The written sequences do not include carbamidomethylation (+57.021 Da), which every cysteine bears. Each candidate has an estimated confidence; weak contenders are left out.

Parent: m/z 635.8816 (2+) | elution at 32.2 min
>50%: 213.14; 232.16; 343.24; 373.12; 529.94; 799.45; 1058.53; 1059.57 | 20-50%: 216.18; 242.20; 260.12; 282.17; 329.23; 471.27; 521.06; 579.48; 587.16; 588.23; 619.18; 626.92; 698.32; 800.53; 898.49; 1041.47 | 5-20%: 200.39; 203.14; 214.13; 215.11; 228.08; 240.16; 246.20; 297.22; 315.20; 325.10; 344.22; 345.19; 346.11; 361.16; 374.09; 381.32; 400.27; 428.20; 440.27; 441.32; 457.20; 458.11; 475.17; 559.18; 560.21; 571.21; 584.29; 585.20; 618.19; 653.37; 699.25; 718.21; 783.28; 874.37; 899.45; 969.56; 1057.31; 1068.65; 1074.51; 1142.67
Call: LVCVTNLKPVK (confident, 99%)
Mods: only the fixed ones
Formula: C57H103N15O15S
Intensity explained: 48%
Protein match: Methionine--tRNA ligase (metG, P37465)
Protein's organism: Bacillus subtilis
Precursor neutral mass: 1269.749 Da
Stretches of unproven order: V10-K11
Annotated peaks: b(2) = 213.14, y(2)-H2O = 228.08, y(2) = 246.20, y(3)-H2O = 325.10, y(3) = 343.24, b(3) = 373.12, b(3) iso1 = 374.09, y(7) 2+ = 400.27, y(4) = 471.27, y(9) 2+ = 529.94, y(10) 2+ = 579.48, y(5) = 584.29, precursor-H2O 2+ = 626.92, y(6) = 698.32, y(6) iso1 = 699.25, b(7)-NH3 = 783.28, y(7) = 799.45, y(7) iso1 = 800.53, y(8) = 898.49, y(8) iso1 = 899.45, y(9)-NH3 = 1041.47, y(9) = 1058.53

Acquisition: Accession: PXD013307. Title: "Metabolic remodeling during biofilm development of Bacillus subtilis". In terms of species, the sample is from Bacillus subtilis subsp. subtilis NCIB 3610 = ATCC 6051 = DSM 10. Enzyme used for proteolysis: trypsin. Fragmentation = HCD. Fragment masses are of low resolution, good to about 0.5 m/z.